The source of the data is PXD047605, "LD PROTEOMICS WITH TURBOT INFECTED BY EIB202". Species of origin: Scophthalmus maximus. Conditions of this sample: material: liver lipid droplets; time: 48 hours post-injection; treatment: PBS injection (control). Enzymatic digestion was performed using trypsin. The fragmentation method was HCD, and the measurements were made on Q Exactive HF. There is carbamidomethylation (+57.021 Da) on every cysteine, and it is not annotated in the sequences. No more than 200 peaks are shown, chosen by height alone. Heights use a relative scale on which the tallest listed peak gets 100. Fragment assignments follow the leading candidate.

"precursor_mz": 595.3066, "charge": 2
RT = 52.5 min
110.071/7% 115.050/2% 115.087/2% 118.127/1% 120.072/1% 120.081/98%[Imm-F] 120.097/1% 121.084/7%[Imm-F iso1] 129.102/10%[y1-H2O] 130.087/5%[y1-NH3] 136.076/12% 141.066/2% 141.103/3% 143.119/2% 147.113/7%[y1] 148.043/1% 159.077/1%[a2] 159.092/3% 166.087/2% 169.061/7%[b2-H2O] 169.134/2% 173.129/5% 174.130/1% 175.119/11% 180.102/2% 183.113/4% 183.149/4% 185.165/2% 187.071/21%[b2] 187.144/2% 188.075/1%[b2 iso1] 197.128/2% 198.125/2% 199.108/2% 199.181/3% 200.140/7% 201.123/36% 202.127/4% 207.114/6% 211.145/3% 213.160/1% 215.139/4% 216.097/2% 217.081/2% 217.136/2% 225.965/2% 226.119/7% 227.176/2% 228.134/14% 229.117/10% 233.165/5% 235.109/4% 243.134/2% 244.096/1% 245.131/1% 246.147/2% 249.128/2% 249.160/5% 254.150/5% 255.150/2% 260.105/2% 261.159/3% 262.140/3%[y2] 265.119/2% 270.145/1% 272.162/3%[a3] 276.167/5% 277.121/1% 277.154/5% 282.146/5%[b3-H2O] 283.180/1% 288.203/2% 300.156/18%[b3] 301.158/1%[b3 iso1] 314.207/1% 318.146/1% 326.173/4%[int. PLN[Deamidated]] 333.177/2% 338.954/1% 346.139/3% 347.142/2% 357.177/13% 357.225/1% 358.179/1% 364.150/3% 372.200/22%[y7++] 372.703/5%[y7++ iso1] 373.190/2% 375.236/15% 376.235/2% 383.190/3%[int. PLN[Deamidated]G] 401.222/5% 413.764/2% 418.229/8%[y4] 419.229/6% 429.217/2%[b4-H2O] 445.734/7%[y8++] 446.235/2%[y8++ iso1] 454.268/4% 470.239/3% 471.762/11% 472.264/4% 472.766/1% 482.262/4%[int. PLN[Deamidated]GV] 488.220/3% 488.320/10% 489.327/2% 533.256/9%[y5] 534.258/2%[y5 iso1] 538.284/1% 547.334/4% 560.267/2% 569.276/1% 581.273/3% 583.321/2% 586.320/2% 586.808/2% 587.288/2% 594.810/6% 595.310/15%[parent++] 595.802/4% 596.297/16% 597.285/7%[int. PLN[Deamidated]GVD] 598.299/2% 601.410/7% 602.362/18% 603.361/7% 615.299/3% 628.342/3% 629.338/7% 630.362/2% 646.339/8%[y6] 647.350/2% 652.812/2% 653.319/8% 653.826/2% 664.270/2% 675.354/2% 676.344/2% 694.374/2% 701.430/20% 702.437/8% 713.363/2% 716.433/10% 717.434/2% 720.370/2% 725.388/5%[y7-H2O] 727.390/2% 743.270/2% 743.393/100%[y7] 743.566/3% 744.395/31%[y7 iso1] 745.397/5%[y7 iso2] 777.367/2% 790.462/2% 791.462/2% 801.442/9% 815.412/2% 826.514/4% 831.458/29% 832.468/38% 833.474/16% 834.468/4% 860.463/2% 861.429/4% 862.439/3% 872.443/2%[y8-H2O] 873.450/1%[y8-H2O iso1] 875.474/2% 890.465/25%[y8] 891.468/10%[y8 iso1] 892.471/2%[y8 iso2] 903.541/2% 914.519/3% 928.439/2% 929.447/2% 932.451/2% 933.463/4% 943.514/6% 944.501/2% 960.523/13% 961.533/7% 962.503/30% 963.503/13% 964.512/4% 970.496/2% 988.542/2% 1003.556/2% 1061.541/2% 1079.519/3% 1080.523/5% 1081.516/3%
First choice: EGLFPLN[Deamidated]GVDK 0.99
Calculated mass: 1188.6027 Da
Bonds covered: 8 of 10
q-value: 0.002
Protein: Cystathionine beta-synthase (cbsa, A0A2U9AWE5)
Position in protein: 35-45
Organism: Scophthalmus maximus
Neutral mass: 1188.599 Da
Residues whose order the peaks leave open: E1-G2, G8-V9